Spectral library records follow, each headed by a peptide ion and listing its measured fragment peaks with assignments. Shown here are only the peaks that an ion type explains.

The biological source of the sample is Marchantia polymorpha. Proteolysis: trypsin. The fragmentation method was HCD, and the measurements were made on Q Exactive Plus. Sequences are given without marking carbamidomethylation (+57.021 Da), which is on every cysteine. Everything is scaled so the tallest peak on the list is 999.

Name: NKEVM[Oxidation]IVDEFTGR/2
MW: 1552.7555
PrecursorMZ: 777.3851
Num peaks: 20
112.087 250 R-NH3 immonium
120.081 820 F immonium
175.119 999 y1
226.118 862 b2-NH3
243.144 790 b2
372.186 972 b3
471.253 381 b4
609.299 496 y5
724.316 362 y6
745.383 675 precursor-CH4SO++
768.366 388 precursor-H2O++
768.869 749 precursor-NH3++
823.388 698 y7
830.435 266 b7
936.467 769 y8
1019.513 489 y9-CH4SO
1083.499 723 y9
1118.569 566 y10-CH4SO
1182.572 694 y10
1311.606 406 y11
Confidence: 0.99

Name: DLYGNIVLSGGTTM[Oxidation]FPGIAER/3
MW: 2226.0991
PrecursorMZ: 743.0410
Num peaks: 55
102.055 25 E immonium
120.081 262 F immonium
136.075 489 Y immonium
155.081 25 internal-PG
172.071 38 internal-GN
175.118 144 y1
185.164 116 internal-IV-CO
200.138 29 internal-NI-CO
201.123 576 a2
213.159 87 internal-IV
228.134 36 internal-NI
229.117 294 b2
249.089 56 internal-TM[Oxidation]
285.154 126 internal-GNI
304.162 57 y2
321.681 241 y6++
327.201 36 internal-NIV
335.134 129 internal-YGN
339.201 26 internal-PGIA
375.198 169 y3
384.224 60 internal-GNIV
392.178 54 b3
395.217 54 y7++
448.219 53 internal-LYGN
449.204 45 b4
488.282 53 y4
519.259 49 y9++
545.302 131 y5
546.216 76 b5-NH3
563.243 80 b5
589.285 34 y11-H2O++
617.796 31 y12-H2O++
638.317 28 y13-CH4SO++
642.355 999 y6
648.330 31 a6
659.298 69 b6-NH3
661.314 67 y13-H2O++
670.310 30 y13++
676.327 156 b6
717.854 30 y14-H2O++
758.371 79 b7-NH3
775.394 65 b7
789.424 387 y7
872.459 101 y8-CH4SO
936.457 153 y8
973.507 64 y9-CH4SO
975.503 50 b9
1037.501 93 y9
1072.524 26 b11-NH3
1234.576 29 y12-H2O
1252.594 54 y12
1321.605 51 y13-H2O
1339.620 90 y13
1434.682 27 y14-H2O
1435.688 27 y14-NH3
Confidence: 0.99

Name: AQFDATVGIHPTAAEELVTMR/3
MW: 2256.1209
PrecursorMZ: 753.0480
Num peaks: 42
101.071 23 Q immonium
110.071 160 H immonium
120.081 126 F immonium
143.117 104 internal-GI-CO
157.097 59 internal-VG
171.112 62 internal-GI
172.107 71 a2
175.118 80 y1
183.076 495 b2-NH3
200.102 999 b2
235.121 57 internal-HP
254.113 47 internal-AAE-H2O
263.101 52 internal-FD
272.123 28 internal-AAE
308.171 86 internal-GIH
334.139 39 internal-FDA
347.170 62 b3
435.185 27 internal-FDAT
445.170 30 b4-NH3
609.312 59 y11++
619.361 49 y5
668.835 136 y12-H2O++
677.840 174 y12++
748.404 50 y6
762.894 192 y14++
812.428 163 y15++
854.443 23 y16-NH3++
862.951 184 y16++
877.444 40 y7
889.465 40 y17-H2O++
898.470 247 y17++
946.980 33 y18-H2O++
948.481 57 y8
955.983 318 y18++
1019.517 49 y9
1020.518 97 y19-H2O++
1029.518 736 y19++
1085.035 70 y20-NH3++
1120.567 69 y10
1217.616 768 y11
1354.676 214 y12
1524.779 85 y14
Confidence: 0.99

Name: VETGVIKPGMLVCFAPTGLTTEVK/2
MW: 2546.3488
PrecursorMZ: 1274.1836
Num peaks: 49
129.102 275 y1-H2O
147.112 69 y1
201.122 30 a2
229.118 79 b2
242.185 218 internal-IK
246.181 148 y2
258.144 184 internal-TGV
330.164 56 b3
357.213 78 y3-H2O
359.191 29 a4
369.175 129 b4-H2O
371.228 128 internal-TGVI
375.221 48 y3
387.186 260 b4
458.260 243 y4-H2O
468.242 136 b5-H2O
476.271 101 y4
486.254 675 b5
498.270 34 internal-PGMLV
571.346 115 a6
577.315 139 y5
581.327 142 b6-H2O
599.337 413 b6
690.402 29 y6
727.433 115 b7
747.428 71 y7
824.483 42 b8
910.960 100 y17++
945.523 489 y9
975.012 328 y18++
1012.550 58 b10
1016.560 141 y10
1031.549 117 y19++
1109.592 47 y21++
1125.628 33 b11
1160.120 165 y22++
1163.633 77 y11
1224.707 97 b12
1265.183 93 precursor-H2O++
1265.675 170 precursor-NH3++
1323.661 161 y12
1422.728 88 y13
1531.784 53 b14
1535.792 75 y14
1602.832 234 b15
1723.859 35 y16
1802.888 28 y17-H2O
1820.924 999 y17
1949.008 121 y18
Confidence: 0.99